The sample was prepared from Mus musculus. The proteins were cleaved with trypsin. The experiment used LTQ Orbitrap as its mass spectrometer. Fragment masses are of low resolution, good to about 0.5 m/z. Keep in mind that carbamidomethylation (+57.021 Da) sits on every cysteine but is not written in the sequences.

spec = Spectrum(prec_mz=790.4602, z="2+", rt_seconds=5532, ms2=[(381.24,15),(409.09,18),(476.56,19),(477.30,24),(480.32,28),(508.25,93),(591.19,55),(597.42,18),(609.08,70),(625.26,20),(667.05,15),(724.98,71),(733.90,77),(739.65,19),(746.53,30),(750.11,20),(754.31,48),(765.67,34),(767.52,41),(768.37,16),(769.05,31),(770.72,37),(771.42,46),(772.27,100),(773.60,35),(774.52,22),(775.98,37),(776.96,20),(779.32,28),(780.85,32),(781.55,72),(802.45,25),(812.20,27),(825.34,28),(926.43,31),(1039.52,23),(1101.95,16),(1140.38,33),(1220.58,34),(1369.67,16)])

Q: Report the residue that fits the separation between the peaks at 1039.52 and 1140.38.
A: Here the gap is 100.86, a match for threonine (T) with its residue mass of 101.05.

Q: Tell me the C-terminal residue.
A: K, that is, lysine.

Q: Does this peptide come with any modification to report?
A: The answer is yes: a heavy SILAC label on K15.

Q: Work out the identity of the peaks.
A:
  597.42 y5
  825.34 y7 +LD
  926.43 y8 +T
  1039.52 y9 +L
  1140.38 y10 +T
  1369.67 y13 +AGT
  733.90 y14^2+ +P
  781.55 precursor-18^2+

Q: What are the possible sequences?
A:
* IPAGTTLTLDMLTVK[Label:13C(6)]: almost certain

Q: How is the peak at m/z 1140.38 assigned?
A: Peak m/z 1140.38 -> y10: the last 10 residues (TLTLDMLTVK), charge 1+.